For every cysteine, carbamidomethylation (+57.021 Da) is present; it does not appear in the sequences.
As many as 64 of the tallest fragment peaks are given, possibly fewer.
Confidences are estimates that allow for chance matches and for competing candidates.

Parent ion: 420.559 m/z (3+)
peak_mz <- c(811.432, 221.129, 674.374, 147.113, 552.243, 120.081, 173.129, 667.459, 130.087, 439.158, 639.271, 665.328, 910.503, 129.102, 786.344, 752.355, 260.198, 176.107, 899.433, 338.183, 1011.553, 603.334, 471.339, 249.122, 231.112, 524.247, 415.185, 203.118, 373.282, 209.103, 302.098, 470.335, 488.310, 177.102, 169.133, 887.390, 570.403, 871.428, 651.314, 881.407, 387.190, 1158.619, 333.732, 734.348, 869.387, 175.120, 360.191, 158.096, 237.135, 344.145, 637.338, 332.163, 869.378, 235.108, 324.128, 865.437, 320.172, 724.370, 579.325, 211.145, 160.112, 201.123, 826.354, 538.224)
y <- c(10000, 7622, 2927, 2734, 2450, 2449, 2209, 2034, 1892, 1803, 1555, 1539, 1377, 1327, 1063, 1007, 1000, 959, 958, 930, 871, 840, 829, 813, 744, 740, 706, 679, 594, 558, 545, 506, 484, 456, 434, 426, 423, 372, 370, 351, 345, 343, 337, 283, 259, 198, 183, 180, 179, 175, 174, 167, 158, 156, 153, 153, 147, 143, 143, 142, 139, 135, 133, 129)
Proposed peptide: TFTVHADDLIK - 99%
Chemical formula: C57H90N14O18 | Cleavages seen: 10 of 10 | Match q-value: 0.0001
Ion assignments: 120.081 is F immonium, 129.102 is y1-H2O, 130.087 is y1-NH3, 147.113 is y1, 173.129 is internal-TV-CO, 201.123 is internal-TV, 209.103 is internal-HA, 221.129 is a2, 231.112 is b2-H2O, 237.135 is internal-VH, 249.122 is b2, 260.198 is y2, 302.098 is internal-ADD, 320.172 is internal-TVH-H2O, 332.163 is b3-H2O, 338.183 is internal-TVH, 344.145 is internal-DDL, 373.282 is y3, 415.185 is internal-ADDL, 439.158 is internal-HADD, 488.310 is y4, 603.334 is y5, 674.374 is y6, 811.432 is y7, 869.378 is b8-H2O, 887.390 is b8, 910.503 is y8, 1011.553 is y9, 1158.619 is y10

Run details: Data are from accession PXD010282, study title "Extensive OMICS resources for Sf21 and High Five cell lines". The study covers Spodoptera frugiperda and Trichoplusia ni. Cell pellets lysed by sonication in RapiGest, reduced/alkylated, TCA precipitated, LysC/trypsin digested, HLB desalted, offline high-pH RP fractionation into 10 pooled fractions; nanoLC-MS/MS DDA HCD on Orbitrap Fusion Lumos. Sample details: strain: High Five; material: cells; extract: tryptic peptides, high pH reversed-phase prefractionated; method: MaxQuant Andromeda peak list, HCD FTMS. Protein digestion was performed with trypsin. Multiply charged fragments may be listed at their singly charged m/z, since the data were charge-deconvoluted.